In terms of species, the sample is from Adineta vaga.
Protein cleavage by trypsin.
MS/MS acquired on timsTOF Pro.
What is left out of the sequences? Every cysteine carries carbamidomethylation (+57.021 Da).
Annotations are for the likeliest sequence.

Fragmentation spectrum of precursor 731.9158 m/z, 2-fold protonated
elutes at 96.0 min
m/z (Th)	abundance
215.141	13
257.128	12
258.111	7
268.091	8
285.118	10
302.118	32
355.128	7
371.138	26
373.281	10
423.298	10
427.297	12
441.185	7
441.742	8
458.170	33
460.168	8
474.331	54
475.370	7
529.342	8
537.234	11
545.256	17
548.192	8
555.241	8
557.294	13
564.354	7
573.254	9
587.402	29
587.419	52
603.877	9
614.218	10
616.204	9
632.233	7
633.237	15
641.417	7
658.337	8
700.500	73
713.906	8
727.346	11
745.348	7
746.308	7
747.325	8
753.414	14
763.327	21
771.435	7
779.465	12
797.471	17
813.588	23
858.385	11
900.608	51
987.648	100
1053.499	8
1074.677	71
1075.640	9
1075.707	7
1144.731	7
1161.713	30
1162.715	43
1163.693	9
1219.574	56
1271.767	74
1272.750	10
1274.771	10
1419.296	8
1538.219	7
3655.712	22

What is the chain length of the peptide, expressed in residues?
Length: 13 residues.

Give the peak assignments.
[(373.281, "y3"), (474.331, "y4"), (587.419, "y5"), (700.500, "y6"), (813.588, "y7"), (900.608, "y8"), (987.648, "y9"), (1074.677, "y10"), (1161.713, "y11"), (302.118, "b2"), (763.327, "b7"), (1271.767, "y12-H2O"), (1272.750, "y12-NH3"), (371.138, "b3-H2O"), (458.170, "b4-H2O"), (632.233, "b6-H2O"), (746.308, "b7-NH3"), (215.141, "int LT"), (1162.715, "y11 iso1")]

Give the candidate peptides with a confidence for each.
[+42.0106]-MQSSSSLILTLIK, probability 99%